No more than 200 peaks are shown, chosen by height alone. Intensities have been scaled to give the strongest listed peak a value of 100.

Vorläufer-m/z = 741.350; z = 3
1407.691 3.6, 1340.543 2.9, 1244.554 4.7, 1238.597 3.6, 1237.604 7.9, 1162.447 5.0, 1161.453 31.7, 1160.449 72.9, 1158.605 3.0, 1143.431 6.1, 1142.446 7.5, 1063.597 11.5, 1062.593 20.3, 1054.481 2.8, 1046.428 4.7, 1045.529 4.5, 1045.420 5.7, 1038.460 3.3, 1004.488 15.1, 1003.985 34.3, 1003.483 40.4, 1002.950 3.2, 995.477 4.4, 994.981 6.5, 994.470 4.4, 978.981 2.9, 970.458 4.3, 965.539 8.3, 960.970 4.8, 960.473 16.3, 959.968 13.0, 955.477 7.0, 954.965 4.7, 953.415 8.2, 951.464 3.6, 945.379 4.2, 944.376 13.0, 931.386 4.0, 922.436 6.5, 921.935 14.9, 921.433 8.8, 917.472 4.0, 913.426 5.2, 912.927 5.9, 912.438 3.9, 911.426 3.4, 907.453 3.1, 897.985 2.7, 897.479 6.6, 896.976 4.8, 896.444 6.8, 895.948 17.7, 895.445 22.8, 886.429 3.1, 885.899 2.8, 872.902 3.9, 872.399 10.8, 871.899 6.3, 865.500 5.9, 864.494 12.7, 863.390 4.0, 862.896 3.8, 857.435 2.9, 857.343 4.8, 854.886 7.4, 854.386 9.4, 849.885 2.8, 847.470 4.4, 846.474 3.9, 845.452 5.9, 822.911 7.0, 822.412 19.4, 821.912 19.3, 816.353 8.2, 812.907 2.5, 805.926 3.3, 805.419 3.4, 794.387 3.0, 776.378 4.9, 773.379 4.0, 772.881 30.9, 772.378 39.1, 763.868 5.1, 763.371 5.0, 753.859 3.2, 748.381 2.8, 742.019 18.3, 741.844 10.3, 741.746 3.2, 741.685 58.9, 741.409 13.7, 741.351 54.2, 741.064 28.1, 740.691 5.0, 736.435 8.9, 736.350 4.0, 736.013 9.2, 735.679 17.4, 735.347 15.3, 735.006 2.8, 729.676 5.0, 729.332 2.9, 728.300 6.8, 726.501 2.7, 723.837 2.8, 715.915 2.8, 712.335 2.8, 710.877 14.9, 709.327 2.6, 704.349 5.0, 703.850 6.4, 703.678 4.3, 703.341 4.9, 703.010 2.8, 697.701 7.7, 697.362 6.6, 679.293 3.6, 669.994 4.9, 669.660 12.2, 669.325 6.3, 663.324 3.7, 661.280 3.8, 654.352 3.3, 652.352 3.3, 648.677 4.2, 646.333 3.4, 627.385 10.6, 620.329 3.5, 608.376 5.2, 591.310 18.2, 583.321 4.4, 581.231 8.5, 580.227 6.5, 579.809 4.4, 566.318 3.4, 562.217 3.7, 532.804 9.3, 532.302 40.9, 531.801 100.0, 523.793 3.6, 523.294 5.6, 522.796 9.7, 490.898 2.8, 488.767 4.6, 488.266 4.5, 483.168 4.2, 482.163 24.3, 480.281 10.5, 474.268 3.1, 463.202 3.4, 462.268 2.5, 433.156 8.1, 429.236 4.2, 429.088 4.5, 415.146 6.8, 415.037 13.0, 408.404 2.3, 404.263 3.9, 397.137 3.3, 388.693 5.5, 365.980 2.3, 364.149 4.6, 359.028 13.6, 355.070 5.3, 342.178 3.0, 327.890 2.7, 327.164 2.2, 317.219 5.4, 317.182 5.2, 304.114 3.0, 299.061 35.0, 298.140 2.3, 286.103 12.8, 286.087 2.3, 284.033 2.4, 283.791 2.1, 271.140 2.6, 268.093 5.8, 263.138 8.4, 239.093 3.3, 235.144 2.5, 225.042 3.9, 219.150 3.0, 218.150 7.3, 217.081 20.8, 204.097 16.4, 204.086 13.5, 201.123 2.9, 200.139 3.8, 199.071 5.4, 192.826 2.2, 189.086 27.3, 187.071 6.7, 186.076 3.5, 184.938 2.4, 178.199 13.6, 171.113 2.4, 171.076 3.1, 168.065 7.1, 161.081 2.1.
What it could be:
- DTSEFVHDNDPTQQKYVAK | very strong, 99%
PTMs: none; Formula: C96H144N26O35; Matched intensity: 64%; Bond coverage: 18 of 18; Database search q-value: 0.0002; Protein match: Mitochondrial tryptophan rich sensory protein 1 (TspO1, A5X6F4); Taxon: Physcomitrium patens; Neutral mass: 2221.028 Da; Order not fixed by the main ion series: none
Fragment matches: 531.801 = y9²⁺ | 1160.449 = b10 | 741.685 = prec³⁺ M+1 | 741.351 = prec³⁺ | 532.302 = y9²⁺ M+1 | 1003.483 = y17²⁺ | 772.378 = y13²⁺ | 1003.985 = y17²⁺ M+1 | 1161.453 = b10 M+1 | 772.881 = y13²⁺ M+1 | 189.086 = a2 | 482.163 = int(HDND) | 895.445 = y15²⁺ | 217.081 = b2 | 1062.593 = y9 | 822.412 = y14²⁺ M+1 | 821.912 = y14²⁺ | 742.019 = prec³⁺ M+2 | 895.948 = y15²⁺ M+1 | 735.679 = prec-H2O³⁺ M+1 | 960.473 = y16²⁺ M+1 | 735.347 = prec-H2O³⁺ | 1004.488 = y17²⁺ M+2 | 959.968 = y16²⁺ | 286.103 = b3-H2O | 864.494 = y7 | 669.660 = y17³⁺ M+1 | 1063.597 = y9 M+1 | 480.281 = y4 | 522.796 = y9-H2O²⁺ | 532.804 = y9²⁺ M+2 | 736.013 = prec-H2O³⁺ M+2 | 736.435 = y6 | 263.138 = int(YV) | 965.539 = y8 | 816.353 = b7 | 953.415 = b16²⁺ | 433.156 = b4 | 1142.446 = b10-H2O | 218.150 = y2 | 822.911 = y14²⁺ M+2 | 415.146 = b4-H2O | 896.444 = y15²⁺ M+2 | 580.227 = b5 | 703.850 = y12²⁺ | 669.325 = y17³⁺ | 1143.431 = b10-NH3 | 865.500 = y7 M+1 | 1045.420 = b9 | 523.294 = y9-H2O²⁺ M+1 | 317.219 = y3 | 199.071 = b2-H2O | 608.376 = y5 | 763.868 = y13-NH3²⁺ | 704.349 = y12²⁺ M+1 | 763.371 = y13-H2O²⁺ | 1162.447 = b10 M+2 | 669.994 = y17³⁺ M+2 | 703.341 = y18³⁺ M+1 | 960.970 = y16²⁺ M+2 | 1046.428 = b9 M+1 | 364.149 = int(SEF) | 994.470 = y17-H2O²⁺ | 847.470 = y7-NH3 | 583.321 = int(PTQQK) | 703.678 = y18³⁺ M+2 | 483.168 = int(HDND) M+1 | 736.350 = prec-H2O³⁺ M+3 | 773.379 = y13²⁺ M+2 | 931.386 = b8 | 200.139 = y2-H2O | 661.280 = b6-H2O | 562.217 = b5-H2O | 523.793 = y9-H2O²⁺ M+2 | 679.293 = b6 | 646.333 = y11²⁺ | 1038.460 = b18²⁺ | 1002.950 = b17²⁺ | 474.268 = y8-H2O²⁺ | 304.114 = b3 | 201.123 = y2-NH3 | 1340.543 = b12-H2O | 703.010 = y18³⁺ | 812.907 = y14-H2O²⁺ | 462.268 = y4-H2O | 235.144 = int(YV-CO) | 171.113 = int(VA) | 327.164 = int(PTQ)

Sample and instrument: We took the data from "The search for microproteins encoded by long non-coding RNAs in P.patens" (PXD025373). organism=Physcomitrium patens. Peptidomic mass spectrometry of the moss Physcomitrella patens was used to validate translation of small open reading frames predicted in long non-coding RNAs. Recorded for this sample: material: gametophore; extract: endogenous peptides. The workflow contained no protease digestion step. Tandem mass spectra were obtained on Q Exactive HF by means of HCD fragmentation.